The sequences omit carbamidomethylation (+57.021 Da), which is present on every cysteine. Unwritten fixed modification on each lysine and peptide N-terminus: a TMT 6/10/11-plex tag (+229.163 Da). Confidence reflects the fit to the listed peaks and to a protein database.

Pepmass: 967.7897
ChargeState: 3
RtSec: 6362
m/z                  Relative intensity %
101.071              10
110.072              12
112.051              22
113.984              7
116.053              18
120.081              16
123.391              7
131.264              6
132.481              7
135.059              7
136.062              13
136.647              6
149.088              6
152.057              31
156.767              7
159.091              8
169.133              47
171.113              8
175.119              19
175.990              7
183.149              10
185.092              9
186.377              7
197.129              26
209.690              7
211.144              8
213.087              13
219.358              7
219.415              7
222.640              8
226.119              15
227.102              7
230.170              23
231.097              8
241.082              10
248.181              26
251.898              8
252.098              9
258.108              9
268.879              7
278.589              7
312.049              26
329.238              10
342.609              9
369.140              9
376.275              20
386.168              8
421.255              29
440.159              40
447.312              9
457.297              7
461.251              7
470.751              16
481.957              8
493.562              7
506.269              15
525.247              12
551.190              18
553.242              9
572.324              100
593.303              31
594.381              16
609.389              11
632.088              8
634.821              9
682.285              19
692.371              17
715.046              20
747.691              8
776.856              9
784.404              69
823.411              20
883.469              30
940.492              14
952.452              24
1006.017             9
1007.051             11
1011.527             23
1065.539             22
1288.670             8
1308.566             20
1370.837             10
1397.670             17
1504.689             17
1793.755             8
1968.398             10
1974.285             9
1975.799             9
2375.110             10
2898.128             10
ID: VAGDPDVGAQEEPVY[+79.9663]IEMVGDVFR
Probability: 99%
Chemical formula: C122[13C]4H195N29[15N]O44PS; Monoisotopic mass: 2900.3506 Da; Intensity explained: 44%; Bonds covered: 16 of 23; Protein match: Neuronal tyrosine-phosphorylated phosphoinositide-3-kinase adapter 1 (NYAP1, Q6ZVC0); Position in protein: 202-225; Taxon: Homo sapiens; Precursor neutral mass: 2900.347 Da; Order taken from the database: A2-G3, P5-D6, Q10-E12, P13-V14, G20-D21, V22-F23
Peak annotations: 101.071 = Imm-Q, 120.081 = Imm-F, 175.119 = y1, 230.170 = intact tag, 329.238 = b1, 386.168 = int. GAQE, 421.255 = y3, 440.159 = int. PVY[+79.9663], 457.297 = b3, 553.242 = int. PVY[+79.9663]I, 572.324 = b4, 593.303 = y5, 682.285 = int. PVY[+79.9663]IE, 692.371 = y6, 784.404 = b6, 823.411 = y7, 883.469 = b7, 940.492 = b8, 952.452 = y8, 1011.527 = b9, 1065.539 = y9, 1308.566 = y10, 1397.670 = b12, 1504.689 = y12

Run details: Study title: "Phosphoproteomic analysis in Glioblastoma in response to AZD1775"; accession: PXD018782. The sample is from Homo sapiens. Recorded for this sample: strain: patient-derived xenograft line GBM84; material: glioblastoma xenograft tumour tissue; health: glioblastoma; method: TMT6plex labelling. Enzymatic digestion was performed using trypsin. Peptides were fragmented with HCD.